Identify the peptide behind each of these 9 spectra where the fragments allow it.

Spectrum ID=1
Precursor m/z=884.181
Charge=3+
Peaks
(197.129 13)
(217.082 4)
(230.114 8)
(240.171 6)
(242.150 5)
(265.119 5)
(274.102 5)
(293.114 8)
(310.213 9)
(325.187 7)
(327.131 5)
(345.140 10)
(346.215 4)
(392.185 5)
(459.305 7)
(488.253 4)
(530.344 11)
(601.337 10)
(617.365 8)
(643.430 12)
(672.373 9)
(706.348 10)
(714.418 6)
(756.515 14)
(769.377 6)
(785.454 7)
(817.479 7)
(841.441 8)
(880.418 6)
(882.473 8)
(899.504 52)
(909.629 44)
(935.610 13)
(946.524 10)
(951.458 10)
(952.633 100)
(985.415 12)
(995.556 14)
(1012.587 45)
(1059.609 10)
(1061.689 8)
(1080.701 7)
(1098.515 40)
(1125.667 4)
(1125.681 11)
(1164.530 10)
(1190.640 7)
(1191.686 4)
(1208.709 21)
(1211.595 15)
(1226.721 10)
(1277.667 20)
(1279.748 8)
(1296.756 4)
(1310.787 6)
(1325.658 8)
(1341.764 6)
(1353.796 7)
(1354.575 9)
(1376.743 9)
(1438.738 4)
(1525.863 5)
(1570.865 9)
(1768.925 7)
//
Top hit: IPVQYLANLLTAGDTQPVLLALK(carb)R
Estimated confidence: probable
PTMs: carbamylation on K23
Matched intensity: 58%
Bond coverage: 17 of 23
Residues whose order the peaks leave open: I1-V3, Q4-Y5, D14-T15, P17-V18, K23-R24
Matched peaks: 346.215 (y2 +K(carb)R), 459.305 (y3 +L), 530.344 (y4 +A), 643.430 (y5 +L), 756.515 (y6 +L), 952.633 (y8 +PV), 1080.701 (y9 +Q), 1296.756 (y11 +DT), 1353.796 (y12 +G), 1525.863 (y14 +TA), 310.213 (b3 +IPV), 601.337 (b5 +QY), 714.418 (b6 +L), 785.454 (b7 +A), 899.504 (b8 +N), 1012.587 (b9 +L), 1125.667 (b10 +L), 1226.721 (b11 +T), 1570.865 (b15), 935.610 (y8-NH3), 882.473 (b8-NH3), 995.556 (b9-NH3), 1208.709 (b11-H2O), 1279.748 (b12-H2O), 197.129 (internal PV), 217.082 (internal DT), 230.114 (internal TQ), 274.102 (internal GDT), 325.187 (internal PVQ), 327.131 (internal DTQ-H2O), 345.140 (internal DTQ), 488.253 (internal PVQY), 672.373 (internal PVQYLA)

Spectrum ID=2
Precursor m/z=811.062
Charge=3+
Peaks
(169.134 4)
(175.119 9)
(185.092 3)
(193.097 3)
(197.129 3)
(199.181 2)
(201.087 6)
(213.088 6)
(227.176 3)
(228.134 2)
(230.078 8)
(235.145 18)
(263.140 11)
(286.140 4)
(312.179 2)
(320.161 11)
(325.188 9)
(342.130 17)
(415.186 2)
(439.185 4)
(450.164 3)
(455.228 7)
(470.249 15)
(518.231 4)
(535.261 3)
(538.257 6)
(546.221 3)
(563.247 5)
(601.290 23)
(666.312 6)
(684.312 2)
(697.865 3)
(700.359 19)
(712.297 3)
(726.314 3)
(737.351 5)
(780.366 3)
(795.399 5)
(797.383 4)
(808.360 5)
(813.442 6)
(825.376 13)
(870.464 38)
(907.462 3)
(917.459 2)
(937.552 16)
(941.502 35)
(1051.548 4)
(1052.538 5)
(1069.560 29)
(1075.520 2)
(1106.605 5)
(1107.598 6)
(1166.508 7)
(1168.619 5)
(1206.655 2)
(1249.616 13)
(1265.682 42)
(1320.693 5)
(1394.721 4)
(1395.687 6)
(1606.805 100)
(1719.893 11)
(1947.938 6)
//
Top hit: VYGYN(deam)NIPDEPVQAGLVMGTHR
Estimated confidence: probable
Lower-ranked matches: VYGYNN(deam)IPDEPVQAGLVMGTHR, outside chance
Too few site-determining ions to place the modification firmly.
PTMs: deamidation on N5
Matched intensity: 79%
Bond coverage: 16 of 21
Protein: Phenylalanine--tRNA ligase beta subunit (pheT, A0A4Q2E862)
Residues whose order the peaks leave open: V1-Y2, Y4-N6, P8-D9, G19-T20
Matched peaks for the first candidate: 175.119 (y1 +R), 312.179 (y2 +H), 470.249 (y4 +GT), 601.290 (y5 +M), 700.359 (y6 +V), 813.442 (y7 +L), 870.464 (y8 +G), 941.502 (y9 +A), 1069.560 (y10 +Q), 1168.619 (y11 +V), 1265.682 (y12 +P), 1394.721 (y13 +E), 697.865 (y13 2+), 1606.805 (y15 +PD), 1719.893 (y16 +I), 263.140 (b2 +VY), 320.161 (b3 +G), 712.297 (b6 +YN(deam)N), 825.376 (b7 +I), 1166.508 (b10 +PDE), 1051.548 (y10-H2O), 1052.538 (y10-NH3), 795.399 (y15-NH3 2+), 808.360 (b7-NH3), 235.145 (a2), 797.383 (a7), 169.134 (internal PV-CO), 185.092 (internal PD-CO), 197.129 (internal PV), 213.088 (internal PD), 228.134 (internal NI), 230.078 (internal N(deam)N), 325.188 (internal NIP), 342.130 (internal PDE), 439.185 (internal PDEP), 450.164 (internal GYN(deam)N), 666.312 (internal PDEPVQ)

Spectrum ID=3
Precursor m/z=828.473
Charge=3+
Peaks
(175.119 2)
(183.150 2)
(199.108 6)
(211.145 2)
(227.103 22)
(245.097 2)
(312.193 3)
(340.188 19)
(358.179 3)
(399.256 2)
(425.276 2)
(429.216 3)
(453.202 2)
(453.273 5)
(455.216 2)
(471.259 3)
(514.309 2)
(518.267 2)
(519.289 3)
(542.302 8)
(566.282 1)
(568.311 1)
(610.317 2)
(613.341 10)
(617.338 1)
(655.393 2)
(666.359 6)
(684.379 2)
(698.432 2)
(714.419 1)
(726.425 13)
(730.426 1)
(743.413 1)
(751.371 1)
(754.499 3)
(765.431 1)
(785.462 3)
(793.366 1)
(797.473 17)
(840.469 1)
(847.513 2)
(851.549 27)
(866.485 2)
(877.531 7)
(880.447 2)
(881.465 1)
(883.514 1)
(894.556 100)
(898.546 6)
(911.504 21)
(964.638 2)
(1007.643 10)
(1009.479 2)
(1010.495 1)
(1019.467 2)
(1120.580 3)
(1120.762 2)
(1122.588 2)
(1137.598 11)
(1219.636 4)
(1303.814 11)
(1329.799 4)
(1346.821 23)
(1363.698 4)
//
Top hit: APM(ox)ILALANPEPEILPPLAK(carb)AVR
Estimated confidence: probable
PTMs: oxidation on M3 and carbamylation on K20
Matched intensity: 70%
Bond coverage: 11 of 22
Residues whose order the peaks leave open: A1-I4, A8-N9, P10-E11, P12-E13, P17-V22
Matched peaks: 175.119 (y1 +R), 399.256 (y7 2+), 894.556 (y8 +P), 1007.643 (y9 +L), 1346.821 (y12 +PEI), 429.216 (b4), 542.302 (b5 +L), 613.341 (b6 +A), 726.425 (b7 +L), 911.504 (b9 +AN), 1137.598 (b11 +PE), 1363.698 (b13 +PE), 877.531 (y8-NH3), 1329.799 (y12-NH3), 1120.580 (b11-NH3), 514.309 (a5), 698.432 (a7), 883.514 (a9), 183.150 (internal LP-CO), 199.108 (internal PE-CO), 211.145 (internal LP), 227.103 (internal PE), 245.097 (internal PM(ox)), 340.188 (internal PEI), 358.179 (internal PM(ox)I), 453.202 (internal PEPE), 453.273 (internal PEIL), 566.282 (internal PEPEI)

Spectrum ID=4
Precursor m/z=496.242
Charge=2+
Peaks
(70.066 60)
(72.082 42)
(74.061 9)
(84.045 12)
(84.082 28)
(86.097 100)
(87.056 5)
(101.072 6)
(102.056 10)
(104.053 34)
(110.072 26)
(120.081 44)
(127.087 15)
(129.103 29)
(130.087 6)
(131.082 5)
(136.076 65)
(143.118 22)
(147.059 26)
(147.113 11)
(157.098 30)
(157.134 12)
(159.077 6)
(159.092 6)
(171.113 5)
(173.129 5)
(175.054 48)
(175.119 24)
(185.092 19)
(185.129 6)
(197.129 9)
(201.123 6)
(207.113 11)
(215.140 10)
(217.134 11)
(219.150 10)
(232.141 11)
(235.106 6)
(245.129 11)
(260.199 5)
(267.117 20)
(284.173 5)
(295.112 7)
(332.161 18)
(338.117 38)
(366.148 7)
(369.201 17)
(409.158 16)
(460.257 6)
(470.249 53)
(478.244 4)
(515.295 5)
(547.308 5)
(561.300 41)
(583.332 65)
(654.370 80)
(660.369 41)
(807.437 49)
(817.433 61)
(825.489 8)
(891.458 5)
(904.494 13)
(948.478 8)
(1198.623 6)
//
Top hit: (carb)-MYALTHGR
Estimated confidence: probable
PTMs: carbamylation on the N-terminus
Matched intensity: 53%
Bond coverage: 7 of 7
Residues whose order the peaks leave open: none
Matched peaks: 175.119 (y1 +R), 232.141 (y2 +G), 369.201 (y3 +H), 470.249 (y4 +T), 583.332 (y5 +L), 654.370 (y6 +A), 817.433 (y7 +Y), 175.054 (b1 +(carb)-M), 338.117 (b2 +Y), 409.158 (b3 +A), 147.059 (a1), 157.134 (internal AL-CO), 185.129 (internal AL), 197.129 (internal LT-H2O), 207.113 (internal YA-CO), 215.140 (internal LT), 235.106 (internal YA), 74.061 (T immonium), 86.097 (L/I immonium), 104.053 (M immonium), 110.072 (H immonium), 136.076 (Y immonium)

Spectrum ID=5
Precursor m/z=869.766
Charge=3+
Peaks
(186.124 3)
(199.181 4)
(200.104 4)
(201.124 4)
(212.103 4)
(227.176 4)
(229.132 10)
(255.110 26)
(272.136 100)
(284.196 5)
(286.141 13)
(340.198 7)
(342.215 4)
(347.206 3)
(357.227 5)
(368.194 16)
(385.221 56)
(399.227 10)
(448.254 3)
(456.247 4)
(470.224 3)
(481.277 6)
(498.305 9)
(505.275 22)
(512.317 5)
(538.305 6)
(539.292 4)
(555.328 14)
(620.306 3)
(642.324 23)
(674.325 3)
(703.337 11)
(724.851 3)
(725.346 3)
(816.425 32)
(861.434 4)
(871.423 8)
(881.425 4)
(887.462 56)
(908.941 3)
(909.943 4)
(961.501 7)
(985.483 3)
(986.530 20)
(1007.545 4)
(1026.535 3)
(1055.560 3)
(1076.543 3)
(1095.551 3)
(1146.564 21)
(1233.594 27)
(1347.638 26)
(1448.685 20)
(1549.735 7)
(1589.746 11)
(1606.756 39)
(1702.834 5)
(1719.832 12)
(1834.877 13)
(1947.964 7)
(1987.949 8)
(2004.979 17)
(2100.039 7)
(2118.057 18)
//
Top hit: unidentified

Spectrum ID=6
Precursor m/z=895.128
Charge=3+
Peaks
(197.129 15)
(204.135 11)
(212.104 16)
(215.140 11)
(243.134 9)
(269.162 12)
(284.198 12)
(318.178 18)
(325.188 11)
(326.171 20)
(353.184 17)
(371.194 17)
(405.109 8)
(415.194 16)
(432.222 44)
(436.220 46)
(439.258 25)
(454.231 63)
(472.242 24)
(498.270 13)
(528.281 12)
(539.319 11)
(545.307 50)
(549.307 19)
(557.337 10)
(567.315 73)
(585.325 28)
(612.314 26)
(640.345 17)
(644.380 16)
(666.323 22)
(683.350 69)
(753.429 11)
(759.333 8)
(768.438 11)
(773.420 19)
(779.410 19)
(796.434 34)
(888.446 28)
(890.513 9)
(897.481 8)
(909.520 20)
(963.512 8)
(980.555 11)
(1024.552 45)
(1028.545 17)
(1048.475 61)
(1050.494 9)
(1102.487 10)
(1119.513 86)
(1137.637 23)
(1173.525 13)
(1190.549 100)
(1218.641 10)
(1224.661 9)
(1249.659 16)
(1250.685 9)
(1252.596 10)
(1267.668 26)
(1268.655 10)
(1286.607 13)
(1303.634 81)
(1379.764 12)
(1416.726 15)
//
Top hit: ELQTIPK(carb)SAANAIIAAC(cam)DEVLNNGK
Estimated confidence: probable
PTMs: carbamylation on K7 and carbamidomethylation on C17
Matched intensity: 61%
Bond coverage: 16 of 24
Residues whose order the peaks leave open: E1-L2, P6-A12, G24-K25
Matched peaks: 204.135 (y2 +GK), 318.178 (y3 +N), 432.222 (y4 +N), 545.307 (y5 +L), 644.380 (y6 +V), 773.420 (y7 +E), 888.446 (y8 +D), 1048.475 (y9 +C(cam)), 1119.513 (y10 +A), 1190.549 (y11 +A), 1303.634 (y12 +I), 1416.726 (y13 +I), 243.134 (b2 +EL), 371.194 (b3 +Q), 472.242 (b4 +T), 585.325 (b5 +I), 1267.668 (b12), 415.194 (y4-NH3), 528.281 (y5-NH3), 1102.487 (y10-NH3), 1173.525 (y11-NH3), 1286.607 (y12-NH3), 353.184 (b3-H2O), 454.231 (b4-H2O), 567.315 (b5-H2O), 1249.659 (b12-H2O), 215.140 (a2), 269.162 (internal PK(carb)), 405.109 (internal C(cam)DE), 498.270 (internal PK(carb)SAA), 612.314 (internal PK(carb)SAAN)

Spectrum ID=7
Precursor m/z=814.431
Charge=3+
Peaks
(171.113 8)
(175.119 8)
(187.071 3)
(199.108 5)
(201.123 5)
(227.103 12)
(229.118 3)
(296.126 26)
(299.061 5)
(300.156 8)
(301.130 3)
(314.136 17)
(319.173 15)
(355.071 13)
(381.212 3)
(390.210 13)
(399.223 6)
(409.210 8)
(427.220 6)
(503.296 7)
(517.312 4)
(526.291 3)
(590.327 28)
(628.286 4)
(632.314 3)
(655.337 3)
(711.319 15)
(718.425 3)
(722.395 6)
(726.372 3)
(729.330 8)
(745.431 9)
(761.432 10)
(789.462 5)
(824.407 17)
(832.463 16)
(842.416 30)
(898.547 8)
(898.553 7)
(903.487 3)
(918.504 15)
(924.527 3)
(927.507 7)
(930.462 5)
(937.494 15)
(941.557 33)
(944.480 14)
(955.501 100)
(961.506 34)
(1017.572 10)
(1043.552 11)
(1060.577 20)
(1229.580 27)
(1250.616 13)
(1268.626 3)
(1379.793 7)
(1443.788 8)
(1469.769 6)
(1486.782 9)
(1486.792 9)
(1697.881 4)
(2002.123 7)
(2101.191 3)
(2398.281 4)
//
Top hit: HYQQATLLPESLVEAK(carb)SLAGSR
Estimated confidence: probable
PTMs: carbamylation on K16
Matched intensity: 68%
Bond coverage: 15 of 21
Residues whose order the peaks leave open: H1-Y2, Q3-A5, P9-S11, G20-S21
Matched peaks: 175.119 (y1 +R), 319.173 (y3 +GS), 390.210 (y4 +A), 503.296 (y5 +L), 590.327 (y6 +S), 761.432 (y7 +K(carb)), 381.212 (y7 2+), 832.463 (y8 +A), 961.506 (y9 +E), 1060.577 (y10 +V), 1486.782 (y14), 301.130 (b2 +HY), 628.286 (b5 +QQA), 729.330 (b6 +T), 842.416 (b7 +L), 955.501 (b8 +L), 1268.626 (b11 +PES), 944.480 (y9-NH3), 1043.552 (y10-NH3), 1469.769 (y14-NH3), 711.319 (b6-H2O), 824.407 (b7-H2O), 937.494 (b8-H2O), 1250.616 (b11-H2O), 927.507 (a8), 199.108 (internal PE-CO), 201.123 (internal SL), 227.103 (internal PE), 229.118 (internal VE), 296.126 (internal PES-H2O), 300.156 (internal VEA), 314.136 (internal PES), 427.220 (internal LPES), 526.291 (internal PESLV)

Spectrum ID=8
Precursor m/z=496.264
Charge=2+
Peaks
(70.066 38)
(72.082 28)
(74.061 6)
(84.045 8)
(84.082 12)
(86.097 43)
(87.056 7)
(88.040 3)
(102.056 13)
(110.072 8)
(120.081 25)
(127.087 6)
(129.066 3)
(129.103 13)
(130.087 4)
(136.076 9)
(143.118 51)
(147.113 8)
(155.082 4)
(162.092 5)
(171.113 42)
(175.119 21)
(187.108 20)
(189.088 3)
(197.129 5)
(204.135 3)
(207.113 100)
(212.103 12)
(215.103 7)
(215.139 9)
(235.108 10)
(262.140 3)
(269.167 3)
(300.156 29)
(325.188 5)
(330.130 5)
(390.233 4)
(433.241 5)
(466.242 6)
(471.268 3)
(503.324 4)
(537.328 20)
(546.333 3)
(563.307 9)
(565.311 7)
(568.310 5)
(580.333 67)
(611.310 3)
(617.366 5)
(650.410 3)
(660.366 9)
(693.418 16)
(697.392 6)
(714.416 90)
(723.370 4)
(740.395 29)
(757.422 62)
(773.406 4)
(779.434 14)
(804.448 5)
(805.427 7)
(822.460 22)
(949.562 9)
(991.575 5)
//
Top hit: SFPNLK(carb)DK
Estimated confidence: probable
PTMs: carbamylation on K6
Matched intensity: 38%
Bond coverage: 5 of 7
Protein: Acetate kinase (ackA, A0AA42R0Y1)
Residues whose order the peaks leave open: S1-F2, N4-L5
Matched peaks: 147.113 (y1 +K), 262.140 (y2 +D), 433.241 (y3 +K(carb)), 660.366 (y5 +NL), 757.422 (y6 +P), 235.108 (b2 +SF), 129.103 (y1-H2O), 130.087 (y1-NH3), 740.395 (y6-NH3), 207.113 (a2), 325.188 (internal PNL), 70.066 (P immonium), 84.082 (K-NH3 immonium), 86.097 (L/I immonium), 87.056 (N immonium), 88.040 (D immonium), 120.081 (F immonium)

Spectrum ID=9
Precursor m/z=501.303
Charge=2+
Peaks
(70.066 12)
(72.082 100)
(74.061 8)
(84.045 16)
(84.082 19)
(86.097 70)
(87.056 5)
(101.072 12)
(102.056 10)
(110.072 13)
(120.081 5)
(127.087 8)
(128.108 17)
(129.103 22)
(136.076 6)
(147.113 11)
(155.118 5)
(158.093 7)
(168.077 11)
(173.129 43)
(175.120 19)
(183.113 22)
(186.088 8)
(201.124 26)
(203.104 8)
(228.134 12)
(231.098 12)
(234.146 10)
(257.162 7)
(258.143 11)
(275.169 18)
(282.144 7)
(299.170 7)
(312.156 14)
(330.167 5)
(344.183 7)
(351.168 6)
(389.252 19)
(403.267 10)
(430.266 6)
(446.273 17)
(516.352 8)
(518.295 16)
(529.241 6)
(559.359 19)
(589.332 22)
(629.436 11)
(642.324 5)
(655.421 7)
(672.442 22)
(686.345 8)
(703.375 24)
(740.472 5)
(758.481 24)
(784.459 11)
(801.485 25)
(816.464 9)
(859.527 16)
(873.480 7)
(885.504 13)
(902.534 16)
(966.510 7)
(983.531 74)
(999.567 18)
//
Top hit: VTELLK(carb)QK
Estimated confidence: probable
PTMs: carbamylation on K6
Matched intensity: 56%
Bond coverage: 7 of 7
Protein: ATP synthase subunit alpha (atpA, A0A330GMN2)
Residues whose order the peaks leave open: none
Matched peaks: 147.113 (y1 +K), 275.169 (y2 +Q), 446.273 (y3 +K(carb)), 559.359 (y4 +L), 672.442 (y5 +L), 801.485 (y6 +E), 902.534 (y7 +T), 201.124 (b2 +VT), 330.167 (b3 +E), 129.103 (y1-H2O), 257.162 (y2-H2O), 258.143 (y2-NH3), 655.421 (y5-NH3), 784.459 (y6-NH3), 885.504 (y7-NH3), 183.113 (b2-H2O), 312.156 (b3-H2O), 173.129 (a2), 203.104 (internal TE-CO), 231.098 (internal TE), 344.183 (internal TEL), 72.082 (V immonium), 74.061 (T immonium), 84.045 (E-H2O immonium), 84.082 (K-NH3 immonium), 86.097 (L/I immonium), 101.072 (Q immonium), 102.056 (E immonium)

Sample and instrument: The sample was sourced from Enterobacter cloacae. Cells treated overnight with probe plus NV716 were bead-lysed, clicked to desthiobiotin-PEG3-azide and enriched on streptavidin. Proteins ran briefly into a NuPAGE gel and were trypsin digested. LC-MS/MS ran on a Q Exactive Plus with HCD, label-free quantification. Proteolysis: trypsin. Tandem mass spectra were obtained on Q Exactive Plus. These are deconvoluted peaks, so an ion of higher charge, the precursor included, can appear at its 1+ m/z.